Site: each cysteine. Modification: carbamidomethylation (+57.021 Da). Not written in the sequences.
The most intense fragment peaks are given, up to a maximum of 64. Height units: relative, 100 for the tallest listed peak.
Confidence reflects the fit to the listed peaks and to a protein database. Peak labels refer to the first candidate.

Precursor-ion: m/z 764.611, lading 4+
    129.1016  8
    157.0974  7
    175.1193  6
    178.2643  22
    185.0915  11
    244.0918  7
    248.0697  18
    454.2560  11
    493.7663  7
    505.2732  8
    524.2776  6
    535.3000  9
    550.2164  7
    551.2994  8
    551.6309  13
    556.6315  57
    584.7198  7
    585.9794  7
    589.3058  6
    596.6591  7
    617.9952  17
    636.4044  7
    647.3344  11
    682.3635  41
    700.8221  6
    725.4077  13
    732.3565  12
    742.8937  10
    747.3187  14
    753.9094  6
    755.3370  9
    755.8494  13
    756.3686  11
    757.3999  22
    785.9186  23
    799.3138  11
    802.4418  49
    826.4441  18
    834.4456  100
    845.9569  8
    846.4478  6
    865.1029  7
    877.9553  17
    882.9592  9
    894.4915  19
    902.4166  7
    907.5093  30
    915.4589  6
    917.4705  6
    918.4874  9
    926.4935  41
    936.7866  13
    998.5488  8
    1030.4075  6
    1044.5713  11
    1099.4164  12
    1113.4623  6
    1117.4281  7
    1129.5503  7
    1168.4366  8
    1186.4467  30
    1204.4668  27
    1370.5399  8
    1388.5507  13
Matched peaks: 175.12 -> y1; 682.36 -> y6; 907.51 -> y8; 454.26 -> y8^2+; 1044.57 -> y9; 757.40 -> y13^2+; 505.27 -> y13^3+; 785.92 -> y14^2+; 524.28 -> y14^3+; 834.45 -> y15^2+; 556.63 -> y15^3+; 877.96 -> y16^2+; 926.49 -> y17^2+; 618.00 -> y17^3+; 865.10 -> y26^3+; 936.79 -> y28^3+; 248.07 -> b2; 799.31 -> b8; 1030.41 -> b11; 1117.43 -> b12; 1204.47 -> b13; 1388.55 -> b15; 725.41 -> y13-CH4SO^2+; 802.44 -> y15-CH4SO^2+; 845.96 -> y16-CH4SO^2+; 894.49 -> y17-CH4SO^2+; 917.47 -> y17-H2O^2+; 1099.42 -> b12-H2O; 550.22 -> b12-H2O^2+; 1186.45 -> b13-H2O; 1370.54 -> b15-H2O; 157.10 -> SP-CO internal; 185.09 -> SP internal
Suggested sequence: SCSQAGHAGSSSSPSPGPPM[+15.9949]KHPKPSVHSR
Chance of being right: 0.90
Modifications: oxidation on M20 | Elemental formula: C125H199N43O43S2 | Theoretical neutral mass: 3054.4148 Da | Protein: Nuclear transition protein 2 (Tnp2, P11378) | Precursor neutral mass: 3054.415 Da | Residues the ladder does not order: S1-C2, S3-Q4, A5-A8, G9-S11, P18-K21, P23-K24, P25-S29

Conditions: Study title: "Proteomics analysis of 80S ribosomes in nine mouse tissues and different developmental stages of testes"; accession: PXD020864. The sample derives from Mus musculus. Sample details: material: testis; time: adult; extract: 80S ribosome (monosome) proteins. The peptides result from digestion with trypsin. Tandem mass spectra were obtained on Orbitrap Fusion Lumos by means of HCD fragmentation.